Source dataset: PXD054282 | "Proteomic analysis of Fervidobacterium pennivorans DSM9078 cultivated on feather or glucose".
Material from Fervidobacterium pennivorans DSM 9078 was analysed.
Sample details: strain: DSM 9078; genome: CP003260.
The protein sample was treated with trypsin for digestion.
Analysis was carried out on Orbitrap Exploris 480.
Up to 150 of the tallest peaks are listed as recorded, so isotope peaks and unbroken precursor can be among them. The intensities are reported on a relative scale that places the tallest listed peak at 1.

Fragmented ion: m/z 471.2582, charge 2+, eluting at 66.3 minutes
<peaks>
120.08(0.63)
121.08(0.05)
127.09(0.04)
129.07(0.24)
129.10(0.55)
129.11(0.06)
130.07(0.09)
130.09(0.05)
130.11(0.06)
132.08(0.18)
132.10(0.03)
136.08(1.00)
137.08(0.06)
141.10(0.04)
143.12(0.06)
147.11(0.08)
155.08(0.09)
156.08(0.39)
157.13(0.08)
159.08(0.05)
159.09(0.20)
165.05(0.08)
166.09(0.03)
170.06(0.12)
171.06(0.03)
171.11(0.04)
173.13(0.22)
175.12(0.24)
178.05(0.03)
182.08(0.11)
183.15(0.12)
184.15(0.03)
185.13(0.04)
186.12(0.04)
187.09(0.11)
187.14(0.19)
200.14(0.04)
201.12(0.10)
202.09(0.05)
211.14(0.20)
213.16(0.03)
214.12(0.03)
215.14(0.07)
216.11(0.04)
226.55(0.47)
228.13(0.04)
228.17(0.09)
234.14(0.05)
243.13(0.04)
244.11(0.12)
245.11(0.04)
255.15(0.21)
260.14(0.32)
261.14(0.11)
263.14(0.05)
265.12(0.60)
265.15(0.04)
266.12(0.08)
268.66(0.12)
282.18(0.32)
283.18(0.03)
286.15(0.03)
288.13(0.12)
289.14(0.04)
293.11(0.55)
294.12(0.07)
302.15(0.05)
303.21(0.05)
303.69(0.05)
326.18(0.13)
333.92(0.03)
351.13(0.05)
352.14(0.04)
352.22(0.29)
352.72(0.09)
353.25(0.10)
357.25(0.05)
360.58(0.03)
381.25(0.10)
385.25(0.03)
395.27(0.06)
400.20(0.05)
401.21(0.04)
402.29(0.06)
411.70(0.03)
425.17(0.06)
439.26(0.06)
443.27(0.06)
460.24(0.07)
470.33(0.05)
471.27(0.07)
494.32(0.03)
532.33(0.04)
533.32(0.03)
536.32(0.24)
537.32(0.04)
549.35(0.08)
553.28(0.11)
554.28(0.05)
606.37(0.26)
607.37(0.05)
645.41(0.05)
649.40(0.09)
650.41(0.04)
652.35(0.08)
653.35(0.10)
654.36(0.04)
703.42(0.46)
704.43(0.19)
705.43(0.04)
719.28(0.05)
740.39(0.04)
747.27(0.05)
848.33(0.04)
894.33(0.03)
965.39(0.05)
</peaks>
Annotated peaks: y1 +H (156.08) | y2 +V (255.15) | y3 +A (326.18) | y4 +L (439.26) | y5 +P (536.32) | y5^2 (268.66) | y6 +L (649.40) | b2 +YE (293.11) | a2 (265.12) | int PLA (282.18) | int PLAV (381.25) | int LPLA (395.27) | imm(Y) (136.08) | imm(Y) M+1 (137.08) | a2 M+1 (266.12) | int PLA M+1 (283.18) | b2 M+1 (294.12) | y5 M+1 (537.32)
Potential peptides:
#1 YELPLAVH, very strong, 99%
Chemical formula: C45H68N10O12 | Precursor error: +0.0 ppm | Bond coverage: 6 of 7 | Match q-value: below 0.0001 | Species: Fervidobacterium pennivorans | Neutral mass: 940.502 Da | Order not shown by the fragments: Y1-E2